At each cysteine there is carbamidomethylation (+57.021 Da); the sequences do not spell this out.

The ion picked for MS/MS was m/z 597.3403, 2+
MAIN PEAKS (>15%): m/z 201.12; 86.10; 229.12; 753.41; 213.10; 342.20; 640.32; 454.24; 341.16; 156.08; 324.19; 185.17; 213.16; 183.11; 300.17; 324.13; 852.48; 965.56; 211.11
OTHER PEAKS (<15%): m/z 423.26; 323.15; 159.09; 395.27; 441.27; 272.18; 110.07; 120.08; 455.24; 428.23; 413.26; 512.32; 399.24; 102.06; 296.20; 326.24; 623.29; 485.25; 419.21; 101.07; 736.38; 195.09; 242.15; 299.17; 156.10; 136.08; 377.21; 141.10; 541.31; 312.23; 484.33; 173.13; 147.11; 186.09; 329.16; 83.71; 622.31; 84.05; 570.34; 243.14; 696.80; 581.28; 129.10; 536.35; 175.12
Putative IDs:
- EVLVLWLQGH: 0.99
Formula: C57H88N14O14
Monoisotopic mass: 1192.6604 Da
Mass error: +4.7 ppm
Measured neutral mass: 1192.666 Da
Specificity: one end was not made by the enzyme
Peaks accounted for: 156.08 (y1), 213.10 (y2), 341.16 (y3), 454.24 (y4), 640.32 (y5), 753.41 (y6), 377.21 (y6^2), 852.48 (y7), 965.56 (y8), 229.12 (b2), 342.20 (b3), 441.27 (b4), 195.09 (y2-H2O), 323.15 (y3-H2O), 324.13 (y3-NH3), 623.29 (y5-NH3), 736.38 (y6-NH3), 211.11 (b2-H2O), 324.19 (b3-H2O), 423.26 (b4-H2O), 536.35 (b5-H2O), 102.06 (a1), 201.12 (a2), 185.17 (internal VL-CO), 186.09 (internal QG), 213.16 (internal VL), 242.15 (internal LQ), 272.18 (internal LW-CO), 299.17 (internal LQG), 300.17 (internal LW), 312.23 (internal VLV), 326.24 (internal LVL), 399.24 (internal VLW), 428.23 (internal WLQ), 485.25 (internal WLQG), 512.32 (internal LVLW), 541.31 (internal LWLQ), 84.05 (immonium E-H2O), 86.10 (immonium L/I), 101.07 (immonium Q), 110.07 (immonium H), 159.09 (immonium W)

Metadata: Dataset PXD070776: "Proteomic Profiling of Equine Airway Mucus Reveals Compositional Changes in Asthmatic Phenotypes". The analysed material came from Equus caballus. The study asks how the protein composition of airway mucus changes in equine asthma. Mucus was isolated from bronchoalveolar lavage fluid of healthy horses and of horses with mild to moderate or severe asthma, mostly in technical triplicate, and quantified by label-free proteomics. The sample: material: airway mucus from bronchoalveolar lavage fluid; extract: Alcian Blue precipitated mucus pellet, FASP tryptic digest. Enzyme used for proteolysis: trypsin. Fragment spectra were generated by HCD and measured on Q Exactive HF.